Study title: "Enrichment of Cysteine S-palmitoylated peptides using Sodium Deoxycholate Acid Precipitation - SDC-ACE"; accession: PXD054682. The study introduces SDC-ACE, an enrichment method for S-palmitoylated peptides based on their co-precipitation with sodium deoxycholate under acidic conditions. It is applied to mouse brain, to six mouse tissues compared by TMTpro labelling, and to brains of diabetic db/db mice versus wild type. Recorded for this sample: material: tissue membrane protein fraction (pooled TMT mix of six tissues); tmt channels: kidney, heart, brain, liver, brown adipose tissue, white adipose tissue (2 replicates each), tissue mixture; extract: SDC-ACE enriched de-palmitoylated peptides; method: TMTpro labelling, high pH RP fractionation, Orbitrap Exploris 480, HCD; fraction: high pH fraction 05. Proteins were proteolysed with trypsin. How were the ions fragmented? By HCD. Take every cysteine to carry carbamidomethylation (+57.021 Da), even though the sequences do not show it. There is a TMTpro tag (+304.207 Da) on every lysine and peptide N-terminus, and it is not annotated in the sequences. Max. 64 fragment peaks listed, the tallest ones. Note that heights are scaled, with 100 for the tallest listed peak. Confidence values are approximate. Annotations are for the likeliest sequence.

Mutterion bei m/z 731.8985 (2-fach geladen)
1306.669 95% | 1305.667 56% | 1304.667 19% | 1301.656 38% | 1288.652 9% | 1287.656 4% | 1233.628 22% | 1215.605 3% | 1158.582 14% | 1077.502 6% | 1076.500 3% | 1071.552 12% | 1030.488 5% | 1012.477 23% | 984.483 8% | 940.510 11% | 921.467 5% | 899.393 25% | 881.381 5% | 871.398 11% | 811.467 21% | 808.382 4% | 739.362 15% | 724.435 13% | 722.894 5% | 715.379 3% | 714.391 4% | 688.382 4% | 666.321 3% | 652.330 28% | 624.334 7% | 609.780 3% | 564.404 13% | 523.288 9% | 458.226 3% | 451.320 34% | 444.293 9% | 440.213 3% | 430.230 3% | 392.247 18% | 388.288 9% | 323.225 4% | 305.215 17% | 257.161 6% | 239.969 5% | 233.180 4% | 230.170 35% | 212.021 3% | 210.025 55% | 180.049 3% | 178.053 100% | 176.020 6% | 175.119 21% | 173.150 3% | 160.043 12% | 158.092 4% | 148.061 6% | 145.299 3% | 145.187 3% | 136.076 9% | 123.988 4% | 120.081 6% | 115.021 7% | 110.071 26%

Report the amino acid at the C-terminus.
Lysine, written K.

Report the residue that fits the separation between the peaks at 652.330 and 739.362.
It works out to 87.032, which fits serine (S) (residue mass 87.032).

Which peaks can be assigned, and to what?
y1+ +K: 451.320
y2+ +L: 564.404
y3+ +C: 724.435
y4+ +S: 811.467
y5+ +E: 940.510
y6+ +M: 1071.552
b1+ +S: 392.247
b2+ +M: 523.288
b3+ +E: 652.330
b4+ +S: 739.362
b5+ +C: 899.393
b6+ +L: 1012.477
b5-H2O+: 881.381
a3+: 624.334
a5+: 871.398
a6+: 984.483
precursor-H2O++: 722.894
intact tag: 305.215

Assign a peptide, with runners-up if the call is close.
1) SMESCLK - 0.99

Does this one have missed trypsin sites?
The peptide contains none.